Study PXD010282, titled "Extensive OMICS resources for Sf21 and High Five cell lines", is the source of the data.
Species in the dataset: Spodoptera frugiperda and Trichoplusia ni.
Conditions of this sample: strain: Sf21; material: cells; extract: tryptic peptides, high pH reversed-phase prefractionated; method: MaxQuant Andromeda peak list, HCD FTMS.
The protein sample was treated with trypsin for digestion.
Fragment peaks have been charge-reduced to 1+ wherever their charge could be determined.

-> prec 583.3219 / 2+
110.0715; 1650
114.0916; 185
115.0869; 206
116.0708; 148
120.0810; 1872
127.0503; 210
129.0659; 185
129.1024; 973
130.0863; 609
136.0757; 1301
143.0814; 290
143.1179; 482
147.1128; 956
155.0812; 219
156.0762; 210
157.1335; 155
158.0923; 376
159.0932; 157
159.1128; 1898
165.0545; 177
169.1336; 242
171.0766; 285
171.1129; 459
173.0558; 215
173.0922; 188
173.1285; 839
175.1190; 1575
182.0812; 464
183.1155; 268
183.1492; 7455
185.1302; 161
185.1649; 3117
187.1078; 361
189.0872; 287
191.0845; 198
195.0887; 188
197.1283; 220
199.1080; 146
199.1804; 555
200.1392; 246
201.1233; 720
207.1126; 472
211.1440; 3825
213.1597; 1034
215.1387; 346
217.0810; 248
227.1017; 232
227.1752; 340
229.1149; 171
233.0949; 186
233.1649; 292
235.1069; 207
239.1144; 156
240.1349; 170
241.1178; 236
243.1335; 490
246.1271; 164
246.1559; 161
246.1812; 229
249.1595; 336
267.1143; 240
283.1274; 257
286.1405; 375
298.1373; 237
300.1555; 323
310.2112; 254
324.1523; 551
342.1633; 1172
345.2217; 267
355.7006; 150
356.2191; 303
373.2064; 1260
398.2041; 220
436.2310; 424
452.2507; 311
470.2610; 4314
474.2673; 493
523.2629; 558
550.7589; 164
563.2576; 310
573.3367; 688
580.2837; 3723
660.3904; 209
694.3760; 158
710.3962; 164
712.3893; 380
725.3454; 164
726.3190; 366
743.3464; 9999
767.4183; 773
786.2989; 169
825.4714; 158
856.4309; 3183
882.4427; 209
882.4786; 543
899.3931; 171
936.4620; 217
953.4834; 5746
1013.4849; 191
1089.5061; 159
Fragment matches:
120.08  Imm-F
136.08  Imm-Y
158.09  y_1-NH3+
175.12  y_1+
183.15  int LP-CO
185.16  a_2+
211.14  int LP
213.16  b_2+
310.21  b_3+
436.23  y_4+
523.26  y_5+
563.26  y_6-NH3+
580.28  y_6+
726.32  y_7-NH3+
743.35  y_7+
856.43  y_8+
936.46  y_9-NH3+
953.48  y_9+
Ranking:
1. VLPLYGSGGFR | 99%
Calculated mass: 1164.6291 Da | Matched intensity: 57% | Backbone bonds with an ion: 7 of 10 | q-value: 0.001 | Protein match: Beclin-1-like protein (LOC118276884, A0A2H1W9H3) | Residues: 322-332